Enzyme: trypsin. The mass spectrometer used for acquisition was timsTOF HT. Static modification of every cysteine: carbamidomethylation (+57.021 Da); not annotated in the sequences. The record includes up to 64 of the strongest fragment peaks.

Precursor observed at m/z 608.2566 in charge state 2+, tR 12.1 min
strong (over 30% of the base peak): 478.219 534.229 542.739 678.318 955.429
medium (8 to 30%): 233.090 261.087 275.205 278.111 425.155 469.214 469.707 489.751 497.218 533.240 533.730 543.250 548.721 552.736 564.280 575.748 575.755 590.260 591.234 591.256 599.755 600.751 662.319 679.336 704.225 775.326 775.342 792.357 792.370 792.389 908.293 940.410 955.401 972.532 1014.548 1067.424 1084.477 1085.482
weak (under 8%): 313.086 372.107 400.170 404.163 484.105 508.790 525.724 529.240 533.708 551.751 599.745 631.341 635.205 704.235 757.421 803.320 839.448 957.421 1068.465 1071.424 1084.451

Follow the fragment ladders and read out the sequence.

Given a precursor m/z of 608.2566 and a charge of 2+, the neutral mass equals 1214.499 Da.

Reading the y ions from the C-terminus, with water plus a proton (19.018) as the start:
y2 275.205: +256.187 = a mass that would fit K + K
y4 564.280: +289.075 = possibly C(+57.02) + E (order not shown)
y5 678.318: +114.038 = N
y6 792.370: +114.052 = N
y7 955.429: +163.059 = Y
y8 1084.477: +129.048 = E
Whole peptide (MH+) minus the last y ion: 131.03 = M

Partial sequence: MEYNN(289.075 Da)(256.187 Da).

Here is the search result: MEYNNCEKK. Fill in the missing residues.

289.075 Da is C(cam)E, whose residues add up to 289.073.
256.187 Da is KK, whose residues add up to 256.190.
Its calculated mass is 1214.506 Da, and the precursor gives 1214.499.

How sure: firm, 99%
Fragment annotation:
  261.09 b(2)+
  275.21 y(2)+
  278.11 internal YN
  469.21 y(7)-H2O++
  469.71 y(7)-NH3++
  478.22 y(7)++
  533.73 y(8)-H2O++
  534.23 y(8)-NH3++
  542.74 y(8)++
  564.28 y(4)+
  599.75 precursor-NH3++
  635.21 b(5)-NH3+
  678.32 y(5)+
  775.34 y(6)-NH3+
  792.37 y(6)+
  955.43 y(7)+
  1084.48 y(8)+
  1085.48 y(8)+ 13C